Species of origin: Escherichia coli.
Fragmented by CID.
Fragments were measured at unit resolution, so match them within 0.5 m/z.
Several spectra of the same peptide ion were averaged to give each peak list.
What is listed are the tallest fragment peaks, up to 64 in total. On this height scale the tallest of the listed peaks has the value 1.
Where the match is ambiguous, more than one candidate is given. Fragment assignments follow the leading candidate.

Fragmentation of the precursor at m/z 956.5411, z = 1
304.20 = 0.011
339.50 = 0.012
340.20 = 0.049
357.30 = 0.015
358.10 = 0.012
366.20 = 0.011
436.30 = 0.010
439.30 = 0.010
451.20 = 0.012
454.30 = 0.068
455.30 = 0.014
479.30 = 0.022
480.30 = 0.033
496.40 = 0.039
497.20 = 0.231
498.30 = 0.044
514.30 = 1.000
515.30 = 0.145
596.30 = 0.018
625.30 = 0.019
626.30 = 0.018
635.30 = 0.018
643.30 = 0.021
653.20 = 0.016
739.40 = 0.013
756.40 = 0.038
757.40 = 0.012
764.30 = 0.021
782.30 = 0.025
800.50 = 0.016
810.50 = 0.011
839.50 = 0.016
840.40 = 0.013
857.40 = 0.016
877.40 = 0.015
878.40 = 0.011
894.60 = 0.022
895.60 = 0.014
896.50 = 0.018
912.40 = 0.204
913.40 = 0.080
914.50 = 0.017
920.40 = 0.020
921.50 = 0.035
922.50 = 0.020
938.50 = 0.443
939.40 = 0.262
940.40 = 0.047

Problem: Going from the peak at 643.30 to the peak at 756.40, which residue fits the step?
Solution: The residue mass of leucine or isoleucine (L/I) is 113.08, which matches the gap of 113.10.

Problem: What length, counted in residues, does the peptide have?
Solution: 8 residues.

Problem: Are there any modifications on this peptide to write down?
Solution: No, none to report.

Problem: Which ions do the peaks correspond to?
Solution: [(497.20, "y4-NH3"), (498.30, "y4-NH3 M+1"), (514.30, "y4"), (515.30, "y4 M+1"), (643.30, "y5"), (756.40, "y6"), (757.40, "y6 M+1"), (764.30, "b7-H2O"), (938.50, "prec-H2O")]

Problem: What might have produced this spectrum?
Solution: VTLEPLER (secure, 99%)